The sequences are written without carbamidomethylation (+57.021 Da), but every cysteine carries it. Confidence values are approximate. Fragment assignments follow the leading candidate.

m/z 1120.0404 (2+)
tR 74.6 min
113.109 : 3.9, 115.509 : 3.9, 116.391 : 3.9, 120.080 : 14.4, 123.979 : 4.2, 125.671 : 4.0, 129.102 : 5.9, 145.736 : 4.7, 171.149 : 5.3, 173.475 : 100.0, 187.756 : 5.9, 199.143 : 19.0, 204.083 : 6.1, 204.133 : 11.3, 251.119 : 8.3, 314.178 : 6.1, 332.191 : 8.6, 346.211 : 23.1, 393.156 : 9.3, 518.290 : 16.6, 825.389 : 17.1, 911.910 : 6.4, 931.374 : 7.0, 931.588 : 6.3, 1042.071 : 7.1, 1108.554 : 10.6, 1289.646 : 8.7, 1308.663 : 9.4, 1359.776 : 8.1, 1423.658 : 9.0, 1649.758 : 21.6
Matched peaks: 120.080 -> immonium F, 129.102 -> y1-H2O, 171.149 -> a2, 199.143 -> b2, 204.133 -> y2, 314.178 -> y3-H2O, 332.191 -> y3, 346.211 -> b3, 393.156 -> internal FMN, 518.290 -> y5, 1108.554 -> y10, 1289.646 -> y12-H2O
Shortlist:
- VVFMNPEDAQGYQELSVQGK, 90%
PTMs: none; Chemical formula: C98H151N25O33S; Mass error: +1.6 ppm; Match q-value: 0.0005

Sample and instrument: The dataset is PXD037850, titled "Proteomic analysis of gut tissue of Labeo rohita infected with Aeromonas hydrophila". Sampled organism(s): Labeo rohita. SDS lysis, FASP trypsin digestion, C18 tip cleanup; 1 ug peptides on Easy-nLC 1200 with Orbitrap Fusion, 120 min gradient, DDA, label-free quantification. Sample details: material: intestine tissue; treatment: vehicle (PBS injection); time: 48 hours post infection. The peptides result from digestion with trypsin. The peptide ions were fragmented by HCD; the mass spectrometer was Orbitrap Fusion.